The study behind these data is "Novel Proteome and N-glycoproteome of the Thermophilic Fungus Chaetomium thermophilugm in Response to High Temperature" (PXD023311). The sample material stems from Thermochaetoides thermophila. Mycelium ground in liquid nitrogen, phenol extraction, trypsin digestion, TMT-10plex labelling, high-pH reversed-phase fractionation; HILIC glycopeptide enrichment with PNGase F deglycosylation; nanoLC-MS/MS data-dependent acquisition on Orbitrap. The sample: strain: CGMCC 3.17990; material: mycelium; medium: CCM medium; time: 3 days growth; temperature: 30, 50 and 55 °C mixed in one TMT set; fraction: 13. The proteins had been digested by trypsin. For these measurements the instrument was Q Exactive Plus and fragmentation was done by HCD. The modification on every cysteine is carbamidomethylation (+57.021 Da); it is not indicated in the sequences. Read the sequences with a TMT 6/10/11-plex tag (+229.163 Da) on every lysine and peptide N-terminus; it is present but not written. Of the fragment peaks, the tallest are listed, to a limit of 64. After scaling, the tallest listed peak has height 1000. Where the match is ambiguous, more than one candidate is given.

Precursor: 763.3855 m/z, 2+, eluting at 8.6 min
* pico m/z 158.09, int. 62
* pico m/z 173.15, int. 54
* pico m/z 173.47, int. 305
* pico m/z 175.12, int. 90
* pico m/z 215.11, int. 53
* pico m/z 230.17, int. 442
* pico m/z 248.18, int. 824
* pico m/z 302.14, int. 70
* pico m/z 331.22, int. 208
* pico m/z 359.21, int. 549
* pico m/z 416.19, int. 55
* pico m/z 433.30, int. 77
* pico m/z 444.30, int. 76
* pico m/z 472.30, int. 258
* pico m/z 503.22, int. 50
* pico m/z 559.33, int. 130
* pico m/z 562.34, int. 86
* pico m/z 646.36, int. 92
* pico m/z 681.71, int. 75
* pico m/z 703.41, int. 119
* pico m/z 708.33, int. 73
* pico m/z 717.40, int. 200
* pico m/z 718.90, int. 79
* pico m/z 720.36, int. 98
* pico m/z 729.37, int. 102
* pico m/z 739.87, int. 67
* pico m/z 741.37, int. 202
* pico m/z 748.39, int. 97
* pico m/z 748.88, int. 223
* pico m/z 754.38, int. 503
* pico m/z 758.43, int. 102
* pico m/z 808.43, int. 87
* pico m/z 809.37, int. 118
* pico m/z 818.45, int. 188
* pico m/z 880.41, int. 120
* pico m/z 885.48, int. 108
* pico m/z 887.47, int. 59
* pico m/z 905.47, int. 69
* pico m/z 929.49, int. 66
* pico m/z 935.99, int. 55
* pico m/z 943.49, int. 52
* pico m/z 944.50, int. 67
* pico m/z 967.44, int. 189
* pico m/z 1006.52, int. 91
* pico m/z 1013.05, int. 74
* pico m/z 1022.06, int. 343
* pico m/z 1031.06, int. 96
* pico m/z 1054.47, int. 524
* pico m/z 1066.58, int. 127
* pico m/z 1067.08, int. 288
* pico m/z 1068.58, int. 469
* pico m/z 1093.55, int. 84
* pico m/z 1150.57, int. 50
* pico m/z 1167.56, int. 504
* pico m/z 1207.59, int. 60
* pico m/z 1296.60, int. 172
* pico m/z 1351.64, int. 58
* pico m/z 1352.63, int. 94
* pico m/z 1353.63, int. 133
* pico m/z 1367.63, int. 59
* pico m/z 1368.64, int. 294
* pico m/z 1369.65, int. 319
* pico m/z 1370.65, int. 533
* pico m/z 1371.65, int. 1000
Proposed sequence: EISSATSTSGGSGR
Estimated probability: 0.99
Lower-ranked matches: none in contention
Mods: only the fixed ones
Molecular formula: C57[13C]4H105N18[15N]O26
Calculated mass: 1524.7583 Da
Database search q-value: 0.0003
Protein match: mitogen-activated protein kinase kinase (CTHT_0015100, G0S1W8)
Precursor neutral mass: 1524.756 Da
Residues whose order the peaks leave open: S12-G13
Fragment assignments: 158.09 -> y1-NH3+ | 175.12 -> y1+ | 215.11 -> y2-NH3+ | 230.17 -> cleaved tag | 302.14 -> y3-NH3+ | 331.22 -> a1+ | 359.21 -> b1+ | 416.19 -> y5-NH3+ | 444.30 -> a2+ | 472.30 -> b2+ | 503.22 -> y6-NH3+ | 559.33 -> b3+ | 646.36 -> b4+ | 708.33 -> y8+ | 717.40 -> b5+ | 754.38 -> parent-H2O++ | 809.37 -> y9+ | 818.45 -> b6+ | 880.41 -> y10+ | 887.47 -> b7-H2O+ | 905.47 -> b7+ | 967.44 -> y11+ | 1006.52 -> b8+ | 1054.47 -> y12+ | 1093.55 -> b9+ | 1150.57 -> b10+ | 1167.56 -> y13+ | 1207.59 -> b11+ | 1351.64 -> b13+